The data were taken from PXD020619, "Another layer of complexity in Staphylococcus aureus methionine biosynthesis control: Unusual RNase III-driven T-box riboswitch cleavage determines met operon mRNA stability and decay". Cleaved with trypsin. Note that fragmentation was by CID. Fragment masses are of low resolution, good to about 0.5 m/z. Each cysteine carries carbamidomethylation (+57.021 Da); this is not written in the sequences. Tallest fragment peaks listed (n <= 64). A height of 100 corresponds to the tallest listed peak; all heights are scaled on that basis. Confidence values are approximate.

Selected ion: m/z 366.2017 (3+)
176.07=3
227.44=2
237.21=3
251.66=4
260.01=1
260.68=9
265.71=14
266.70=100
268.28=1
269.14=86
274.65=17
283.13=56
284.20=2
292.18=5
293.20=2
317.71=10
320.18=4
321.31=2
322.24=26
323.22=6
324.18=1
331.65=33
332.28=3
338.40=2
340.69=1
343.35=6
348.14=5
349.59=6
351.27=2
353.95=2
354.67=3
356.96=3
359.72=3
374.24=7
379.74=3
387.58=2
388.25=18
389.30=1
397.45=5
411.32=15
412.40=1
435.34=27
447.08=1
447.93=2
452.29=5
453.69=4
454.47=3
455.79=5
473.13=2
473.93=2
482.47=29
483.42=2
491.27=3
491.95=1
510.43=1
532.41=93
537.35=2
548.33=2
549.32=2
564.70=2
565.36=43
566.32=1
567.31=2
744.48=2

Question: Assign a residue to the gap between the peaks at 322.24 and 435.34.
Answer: The residue matching the gap of 113.10 is leucine or isoleucine (L/I), residue mass 113.08.

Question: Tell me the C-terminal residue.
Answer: Arginine, symbol R.

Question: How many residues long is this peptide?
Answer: A total of 9 residues.

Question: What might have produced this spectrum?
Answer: GEHQLPLFR (0.99)

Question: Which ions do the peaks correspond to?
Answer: 322.24: y2 | 435.34: y3 | 532.41: y4 | 266.70: y4^2 | 455.79: y7^2 | 452.29: b4 | 565.36: b5 | 283.13: b5^2 | 331.65: b6^2 | 388.25: b7^2 | 566.32: b5+i

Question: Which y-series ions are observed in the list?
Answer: y2, y3, y4 and y7.

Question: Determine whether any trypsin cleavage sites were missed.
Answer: No missed sites.

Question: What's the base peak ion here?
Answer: The signal at m/z 266.70 is annotated y4^2: the last 4 residues (PLFR), charge 2+.